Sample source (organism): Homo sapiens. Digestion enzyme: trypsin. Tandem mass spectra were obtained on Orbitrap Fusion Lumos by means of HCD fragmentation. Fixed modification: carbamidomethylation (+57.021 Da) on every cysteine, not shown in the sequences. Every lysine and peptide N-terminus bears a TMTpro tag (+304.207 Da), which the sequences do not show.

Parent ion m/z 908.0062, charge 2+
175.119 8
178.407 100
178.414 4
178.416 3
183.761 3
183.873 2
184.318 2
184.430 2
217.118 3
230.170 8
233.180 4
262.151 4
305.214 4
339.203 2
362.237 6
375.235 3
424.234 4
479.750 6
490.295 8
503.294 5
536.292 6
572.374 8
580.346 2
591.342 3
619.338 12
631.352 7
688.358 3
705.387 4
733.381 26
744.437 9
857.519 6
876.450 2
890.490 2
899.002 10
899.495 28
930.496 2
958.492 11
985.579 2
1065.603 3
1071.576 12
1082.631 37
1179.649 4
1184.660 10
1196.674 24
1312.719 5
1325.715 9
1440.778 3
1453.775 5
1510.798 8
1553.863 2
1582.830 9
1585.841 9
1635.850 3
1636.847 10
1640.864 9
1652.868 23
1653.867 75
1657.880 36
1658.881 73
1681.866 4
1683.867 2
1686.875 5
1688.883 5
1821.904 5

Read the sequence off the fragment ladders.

Precursor at m/z 908.0062 and 2+, hence neutral mass 1813.998 Da.

Reading the y ions from the C-terminus, with water plus a proton (19.018) as the start:
y1 175.119: +156.101 = R
y2 262.151: +87.032 = S
y3 375.235: +113.084 = L/I
y4 503.294: +128.059 = Q
y5 631.352: +128.058 = Q
y6 744.437: +113.085 = L/I
y7 857.519: +113.082 = L/I
y8 985.579: +128.060 = Q
y9 1082.631: +97.052 = P
y10 1196.674: +114.043 = N
y11 1325.715: +129.041 = E
y12 1453.775: +128.060 = Q
Going from the last y ion to the whole peptide (MH+): 361.23 = G with the terminal +304.21

b series, reading in from the N-terminus, initial value a proton (1.007):
b1 362.237: +361.230 = G with the terminal +304.21
b2 490.295: +128.058 = Q
b3 619.338: +129.043 = E
b4 733.381: +114.043 = N
b6 958.492: +225.111 = a gap, perhaps P + Q
b7 1071.576: +113.084 = L/I
b8 1184.660: +113.084 = L/I
b9 1312.719: +128.059 = Q
b10 1440.778: +128.059 = Q
b11 1553.863: +113.085 = L/I
Delta (MH+ - H2O - last b): 243.13 = a gap, perhaps R + S

The matched sequence, GQENPQLLQQISR, has a theoretical mass of 1813.997 Da. The steps do not tell L from I, so the letters chosen there are not shown by the ladders.

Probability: 0.99
Marked peaks:
mz,ion
175.119,y1 +R
262.151,y2 +S
375.235,y3 +I
503.294,y4 +Q
631.352,y5 +Q
744.437,y6 +L
857.519,y7 +L
985.579,y8 +Q
1082.631,y9 +P
1196.674,y10 +N
1325.715,y11 +E
1453.775,y12 +Q
362.237,b1 +G
490.295,b2 +Q
619.338,b3 +E
733.381,b4 +N
958.492,b6 +PQ
1071.576,b7 +L
1184.660,b8 +L
1312.719,b9 +Q
1440.778,b10 +Q
1553.863,b11 +I
1065.603,y9-NH3
1179.649,y10-NH3
591.342,a3
705.387,a4
930.496,a6
899.002,parent-H2O^2+
899.495,parent-NH3^2+
339.203,int PQL
580.346,int PQLLQ
305.214,cleaved tag